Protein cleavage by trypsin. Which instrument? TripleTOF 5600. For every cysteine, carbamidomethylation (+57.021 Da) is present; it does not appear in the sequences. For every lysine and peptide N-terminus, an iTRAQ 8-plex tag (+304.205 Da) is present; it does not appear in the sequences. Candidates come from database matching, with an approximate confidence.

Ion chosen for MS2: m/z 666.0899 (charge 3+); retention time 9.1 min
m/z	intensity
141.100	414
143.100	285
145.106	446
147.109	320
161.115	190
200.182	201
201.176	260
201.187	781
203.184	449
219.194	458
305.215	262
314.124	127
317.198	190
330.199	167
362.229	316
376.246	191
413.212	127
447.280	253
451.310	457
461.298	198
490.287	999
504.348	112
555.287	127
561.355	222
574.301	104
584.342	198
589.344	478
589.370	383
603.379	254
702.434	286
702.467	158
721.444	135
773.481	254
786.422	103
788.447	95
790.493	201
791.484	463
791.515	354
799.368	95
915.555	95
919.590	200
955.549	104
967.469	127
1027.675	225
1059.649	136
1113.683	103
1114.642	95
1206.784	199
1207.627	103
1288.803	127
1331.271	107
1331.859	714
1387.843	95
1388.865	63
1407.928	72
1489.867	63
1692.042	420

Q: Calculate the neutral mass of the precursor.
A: Subtract 1.00728 from the m/z and multiply the result by 3: 1995.248 Da.

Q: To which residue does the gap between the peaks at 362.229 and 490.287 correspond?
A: A gap of 128.058 fits glutamine (Q), residue mass 128.059.

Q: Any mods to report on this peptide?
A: Negative.

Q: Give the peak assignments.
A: y1 at 451.310 | y5 at 791.484 | y8 at 1407.928 | b1 at 362.229 | b2 at 490.287 | b3 at 589.370 | b4 at 702.434 | b5 at 773.481 | b6^2+ at 603.379 | y6-17 at 1206.784 | a3 at 561.355

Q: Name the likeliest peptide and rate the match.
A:
1. GQVIAKPGSVK [0.99]

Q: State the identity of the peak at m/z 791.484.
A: The signal at m/z 791.484 is annotated y5: the last 5 residues (PGSVK), charge 1+.

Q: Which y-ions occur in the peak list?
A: y1, y5 and y8.